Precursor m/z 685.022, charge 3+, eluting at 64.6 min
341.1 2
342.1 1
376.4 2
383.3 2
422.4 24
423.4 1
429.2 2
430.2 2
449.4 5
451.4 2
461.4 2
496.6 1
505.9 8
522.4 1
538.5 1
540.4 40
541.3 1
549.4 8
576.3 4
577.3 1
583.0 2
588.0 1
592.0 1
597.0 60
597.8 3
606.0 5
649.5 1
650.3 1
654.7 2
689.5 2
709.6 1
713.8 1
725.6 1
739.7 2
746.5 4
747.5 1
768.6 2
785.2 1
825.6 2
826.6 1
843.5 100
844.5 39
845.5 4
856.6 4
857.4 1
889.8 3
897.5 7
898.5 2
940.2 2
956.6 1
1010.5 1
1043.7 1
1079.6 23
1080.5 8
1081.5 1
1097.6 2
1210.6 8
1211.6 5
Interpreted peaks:
y8²⁺	422.4
y4	461.4
b8-H2O²⁺	540.4
b8²⁺	549.4
y5	576.3
y5+i	577.3
b9-H2O²⁺	597.0
b9²⁺	606.0
b12²⁺	739.7
y7	746.5
y7+i	747.5
b5	768.6
y8-H2O	825.6
y8-H2O+i	826.6
y8	843.5
y8+i	844.5
b15²⁺	889.8
b6	897.5
b6+i	898.5
b16²⁺	940.2
y9	956.6
b8-H2O	1079.6
b8-H2O+i	1080.5
b8	1097.6
b9	1210.6
b9+i	1211.6
Peptide matches:
1. (+304.21)-ASM(+15.99)SAELSIPGLDNATR - 99%
Chemical formula: C78[13C]7H145N24[15N]O31S
Monoisotopic mass: 2052.0464 Da
Explained intensity: 86%
Cleavages seen: 9 of 16
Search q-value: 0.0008
From protein: Myosin light chain kinase, smooth muscle (Mylk, D3ZFU9)
Order taken from the database: A1-A5, L7-S8, G11-L12, N14-A15

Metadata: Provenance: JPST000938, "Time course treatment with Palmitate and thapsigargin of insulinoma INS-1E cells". The sample originates from Rattus rattus. Experimental condition: material: INS-1E insulinoma cells; strain: INS-1E. Peptides were generated by digestion with trypsin. Fragmentation: CID; instrument: LTQ Orbitrap Velos. Expect fragment mass errors of up to 0.5 m/z.